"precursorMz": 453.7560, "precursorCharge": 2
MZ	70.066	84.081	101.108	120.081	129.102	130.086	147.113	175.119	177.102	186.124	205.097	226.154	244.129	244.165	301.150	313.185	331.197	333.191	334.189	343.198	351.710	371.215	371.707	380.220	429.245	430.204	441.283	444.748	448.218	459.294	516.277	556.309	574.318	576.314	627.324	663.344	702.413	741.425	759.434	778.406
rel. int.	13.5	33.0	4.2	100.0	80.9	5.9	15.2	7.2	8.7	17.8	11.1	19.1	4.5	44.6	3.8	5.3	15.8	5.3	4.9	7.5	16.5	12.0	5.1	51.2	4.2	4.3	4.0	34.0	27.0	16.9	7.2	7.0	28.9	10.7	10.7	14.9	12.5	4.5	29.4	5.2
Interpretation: FGKDKSPK
Estimated confidence: 99%
Next best: none
Chemical formula: C41H67N11O12
Calculated monoisotopic mass: 905.4971 Da
Share of listed intensity explained: 95%
From protein: Lactotransferrin (LTF, P02788)
Observed mass: 905.497 Da
Residues whose order the peaks leave open: none
Peak labels:
120.081	immonium F
129.102	y(1)-H2O
380.220	y(7)^2+
244.165	y(2)
444.748	precursor-H2O^2+
84.081	immonium K-NH3
759.434	y(7)
574.318	y(5)
448.218	b(4)
226.154	y(2)-H2O
186.124	internal GK
459.294	y(4)
351.710	y(6)^2+
331.197	y(3)
147.113	y(1)
663.344	b(6)
70.066	immonium P
702.413	y(6)
371.215	y(7)-H2O^2+
205.097	b(2)
576.314	b(5)
177.102	a(2)
343.198	y(6)-NH3^2+
556.309	y(5)-H2O
130.086	y(1)-NH3
313.185	y(3)-H2O
333.191	b(3)
371.707	y(7)-NH3^2+
244.129	internal KD
741.425	y(7)-H2O
430.204	b(4)-H2O
101.108	immonium K
429.245	internal GKDK
441.283	y(4)-H2O
301.150	internal GKD

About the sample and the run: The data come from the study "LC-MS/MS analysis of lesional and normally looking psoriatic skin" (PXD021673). In terms of species, the sample is from Homo sapiens. Sample details: material: healthy skin; clinical group: healthy volunteer. For digestion, trypsin was used. Fragmentation by HCD; spectra measured on Q Exactive.